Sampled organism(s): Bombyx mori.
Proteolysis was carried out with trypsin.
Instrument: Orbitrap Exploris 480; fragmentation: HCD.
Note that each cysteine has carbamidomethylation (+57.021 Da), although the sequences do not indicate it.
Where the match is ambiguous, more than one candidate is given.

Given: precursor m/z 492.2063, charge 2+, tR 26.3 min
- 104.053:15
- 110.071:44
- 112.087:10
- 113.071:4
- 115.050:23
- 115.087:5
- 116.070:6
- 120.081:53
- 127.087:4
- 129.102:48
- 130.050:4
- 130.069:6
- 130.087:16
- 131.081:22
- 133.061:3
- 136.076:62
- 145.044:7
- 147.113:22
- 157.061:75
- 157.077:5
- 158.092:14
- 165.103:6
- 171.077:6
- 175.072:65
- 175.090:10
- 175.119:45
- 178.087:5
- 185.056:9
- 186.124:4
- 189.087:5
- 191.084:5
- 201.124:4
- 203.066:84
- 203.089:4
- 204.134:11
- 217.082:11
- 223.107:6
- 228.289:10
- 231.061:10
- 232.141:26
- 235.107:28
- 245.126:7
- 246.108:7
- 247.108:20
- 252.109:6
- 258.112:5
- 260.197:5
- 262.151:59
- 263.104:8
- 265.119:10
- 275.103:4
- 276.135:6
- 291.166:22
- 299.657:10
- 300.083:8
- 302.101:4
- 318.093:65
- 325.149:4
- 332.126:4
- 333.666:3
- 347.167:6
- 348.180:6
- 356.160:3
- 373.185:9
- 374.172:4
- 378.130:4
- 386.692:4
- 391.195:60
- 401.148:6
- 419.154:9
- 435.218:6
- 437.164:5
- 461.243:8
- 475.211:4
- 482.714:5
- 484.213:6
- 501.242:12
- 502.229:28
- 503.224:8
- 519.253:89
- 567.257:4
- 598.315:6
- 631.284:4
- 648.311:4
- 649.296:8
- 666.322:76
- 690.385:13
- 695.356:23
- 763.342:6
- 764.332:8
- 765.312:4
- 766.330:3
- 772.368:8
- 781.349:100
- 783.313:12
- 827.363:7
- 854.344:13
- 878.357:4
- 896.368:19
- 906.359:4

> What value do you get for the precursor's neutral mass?
982.398 Da, i.e. (m/z − 1.00728) × 2.

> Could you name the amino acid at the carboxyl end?
Arginine, i.e. R.

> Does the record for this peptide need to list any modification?
Nope.

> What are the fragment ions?
175.119: y1 +R, 262.151: y2 +S, 391.195: y3 +E, 519.253: y4 +Q, 666.322: y5 +F, 333.666: y5++, 781.349: y6 +D, 896.368: y7 +D, 203.066: b2 +SD, 318.093: b3 +D, 158.092: y1-NH3, 245.126: y2-NH3, 373.185: y3-H2O, 374.172: y3-NH3, 501.242: y4-H2O, 502.229: y4-NH3, 648.311: y5-H2O, 649.296: y5-NH3, 325.149: y5-NH3++, 763.342: y6-H2O, 878.357: y7-H2O, 185.056: b2-H2O, 300.083: b3-H2O, 175.072: a2, 189.087: internal ES-CO, 217.082: internal ES, 231.061: internal DD, 235.107: internal DF-CO, 263.104: internal DF, 276.135: internal FQ, 378.130: internal DDF, 112.087: immonium R-NH3, 120.081: immonium F

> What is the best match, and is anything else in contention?
SDDFQESR
Confidence: very high
Other possibilities: none

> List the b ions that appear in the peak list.
b2 and b3.

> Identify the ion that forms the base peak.
m/z 781.349 is labelled y6, which refers to the last 6 residues (DFQESR), charge 1+.

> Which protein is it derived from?
Serpin-5 (692688, Q6Q2D5), residues 164 to 171.